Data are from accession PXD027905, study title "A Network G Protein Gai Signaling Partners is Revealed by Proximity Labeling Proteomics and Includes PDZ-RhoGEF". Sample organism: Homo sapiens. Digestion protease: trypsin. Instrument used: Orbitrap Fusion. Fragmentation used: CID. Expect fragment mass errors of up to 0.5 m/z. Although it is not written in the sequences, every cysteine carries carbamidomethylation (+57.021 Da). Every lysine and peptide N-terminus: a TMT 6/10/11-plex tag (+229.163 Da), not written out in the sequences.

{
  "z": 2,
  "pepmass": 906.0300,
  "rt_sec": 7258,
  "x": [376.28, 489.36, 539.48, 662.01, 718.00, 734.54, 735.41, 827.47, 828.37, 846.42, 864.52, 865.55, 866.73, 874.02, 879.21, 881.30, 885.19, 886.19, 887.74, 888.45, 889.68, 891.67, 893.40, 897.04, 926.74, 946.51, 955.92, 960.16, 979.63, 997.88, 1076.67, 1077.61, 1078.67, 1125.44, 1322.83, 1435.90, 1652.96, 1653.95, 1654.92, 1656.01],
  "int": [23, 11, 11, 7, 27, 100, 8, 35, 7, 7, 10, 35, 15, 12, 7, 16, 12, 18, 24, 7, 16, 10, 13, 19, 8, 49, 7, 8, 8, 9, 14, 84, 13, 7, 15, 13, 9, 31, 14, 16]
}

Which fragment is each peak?
376.28 = y1, 489.36 = y2, 946.51 = y6, 1077.61 = y7, 718.00 = y8++, 865.55 = b3, 1322.83 = b7, 662.01 = b7++, 1435.90 = b8, 539.48 = y7++ or b5++, 734.54 = b2 or y4, 897.04 = precursor-H2O++, 866.73 = b3 isotope, 1078.67 = y7 isotope

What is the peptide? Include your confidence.
FKMPDMNIK [99%]

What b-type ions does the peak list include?
b3, b7 and b8.